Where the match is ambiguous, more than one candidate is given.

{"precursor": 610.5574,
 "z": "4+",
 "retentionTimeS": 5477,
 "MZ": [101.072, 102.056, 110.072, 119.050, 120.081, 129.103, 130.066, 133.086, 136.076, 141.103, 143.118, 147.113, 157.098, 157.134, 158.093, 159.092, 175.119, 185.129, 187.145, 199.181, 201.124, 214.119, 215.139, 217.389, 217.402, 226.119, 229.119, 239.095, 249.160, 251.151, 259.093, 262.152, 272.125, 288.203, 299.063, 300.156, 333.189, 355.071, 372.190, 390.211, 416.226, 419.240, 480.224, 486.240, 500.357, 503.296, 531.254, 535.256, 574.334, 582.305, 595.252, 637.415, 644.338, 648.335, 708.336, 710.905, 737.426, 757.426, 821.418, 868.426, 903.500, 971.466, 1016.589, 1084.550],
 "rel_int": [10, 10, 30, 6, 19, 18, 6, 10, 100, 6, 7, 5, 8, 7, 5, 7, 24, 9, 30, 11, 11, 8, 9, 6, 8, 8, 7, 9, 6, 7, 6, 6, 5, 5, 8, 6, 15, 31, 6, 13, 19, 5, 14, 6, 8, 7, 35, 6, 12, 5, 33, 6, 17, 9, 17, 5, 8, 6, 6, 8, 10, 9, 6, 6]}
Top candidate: YPLHAIM[Oxidation]EIK[GG]EYLIDM[Oxidation]ASR
P(correct): 0.99
Formula: C108H171N27O33S2
Calculated monoisotopic mass: 2438.1974 Da
Error: +1.3 ppm
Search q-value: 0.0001
Organism: Homo sapiens
Precursor neutral mass: 2438.200 Da
Matched peaks: 136.076: immonium Y; 531.254: y_5-CH4SO; 595.252: y_5; 110.072: immonium H; 175.119: y_1; 416.226: y_4-CH4SO; 708.336: y_6; 644.338: y_6-CH4SO; 333.189: y_3; 480.224: y_4; 102.056: immonium E; 971.466: b_8; 648.335: int(IK[GG]EY); 757.426: y_7-CH4SO; 821.418: y_7; 262.152: y_2; 486.240: b_8²⁺; 1084.550: b_9; 535.256: int(K[GG]EY); 419.240: int(PLHA); 158.093: y_1-NH3; 582.305: b_5

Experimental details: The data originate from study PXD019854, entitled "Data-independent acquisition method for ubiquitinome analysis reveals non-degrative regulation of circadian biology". The sample was obtained from Homo sapiens. Recorded for this sample: strain: U2OS; material: cells; treatment: MG132 (proteasome inhibitor); dose: 10 µM; time: 4 h; medium: DMEM with 10% fetal bovine serum; extract: diGly (K-ε-GG) antibody enrichment; fraction: pool P2. Enzymatic digestion was performed using trypsin. Fragmentation by HCD; spectra measured on Q Exactive.